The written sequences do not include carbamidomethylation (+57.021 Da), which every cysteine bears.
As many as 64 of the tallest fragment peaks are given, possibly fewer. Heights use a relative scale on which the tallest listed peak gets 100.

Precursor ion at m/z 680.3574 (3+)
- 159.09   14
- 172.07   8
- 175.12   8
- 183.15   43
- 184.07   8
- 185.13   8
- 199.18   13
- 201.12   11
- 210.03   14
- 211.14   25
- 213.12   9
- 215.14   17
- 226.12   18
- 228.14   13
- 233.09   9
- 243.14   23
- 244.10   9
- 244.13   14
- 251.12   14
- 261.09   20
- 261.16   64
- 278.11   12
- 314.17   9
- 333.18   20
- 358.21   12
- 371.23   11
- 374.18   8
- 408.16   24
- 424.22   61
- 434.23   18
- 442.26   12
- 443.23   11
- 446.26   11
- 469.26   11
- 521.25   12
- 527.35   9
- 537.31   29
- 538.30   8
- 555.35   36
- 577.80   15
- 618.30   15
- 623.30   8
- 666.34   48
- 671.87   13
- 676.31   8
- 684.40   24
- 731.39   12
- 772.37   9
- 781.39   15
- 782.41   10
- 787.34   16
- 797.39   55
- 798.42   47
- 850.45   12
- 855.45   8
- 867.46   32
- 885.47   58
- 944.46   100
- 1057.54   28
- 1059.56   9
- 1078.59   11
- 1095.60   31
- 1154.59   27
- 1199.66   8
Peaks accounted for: y2 +NK at 261.16, y3 +Y at 424.22, y4 +I at 537.31, y5 +E at 666.34, y6 +M at 797.39, y7 +F at 944.46, y8 +L at 1057.54, y9 +P at 1154.59, y9^2+ at 577.80, b3 +KIE at 371.23, b4 +A at 442.26, b5 +L at 555.35, b6 +E at 684.40, b8 +NS at 885.47, b8^2+ at 443.23, b10 +PL at 1095.60, y2-NH3 at 244.13, b4-NH3^2+ at 213.12, b7-NH3 at 781.39, b8-H2O at 867.46, b8-H2O^2+ at 434.23, b10-NH3 at 1078.59, a5 at 527.35, internal PL-CO at 183.15, internal AL at 185.13, internal PL at 211.14, internal IE-CO at 215.14, internal ME-CO at 233.09, internal IE at 243.14, internal ME at 261.09, internal YN at 278.11, internal IEA at 314.17, internal PLF at 358.21, internal MEI at 374.18, internal FME at 408.16, internal LFME at 521.25, internal PLFMEI at 731.39
Rank 1: KIEALENSPLFMEIYNK, probability 0.99
PTMs: none | Elemental formula: C93H147N21O28S | Monoisotopic mass: 2038.0445 Da | Mass error: +2.9 ppm | Intensity explained: 74% | Precursor neutral mass: 2038.050 Da | Order not shown by the fragments: K1-E3, N7-S8, N16-K17

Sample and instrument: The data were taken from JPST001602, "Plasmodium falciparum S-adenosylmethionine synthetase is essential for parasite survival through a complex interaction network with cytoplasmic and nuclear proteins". The sample: organism: Plasmodium falciparum; strain: NF54; extract: streptavidin pull-down of biotinylated proteins; method: nanoLC-MS/MS Orbitrap Exploris 480 DDA positive mode. Protein cleavage by trypsin. Fragmentation by HCD.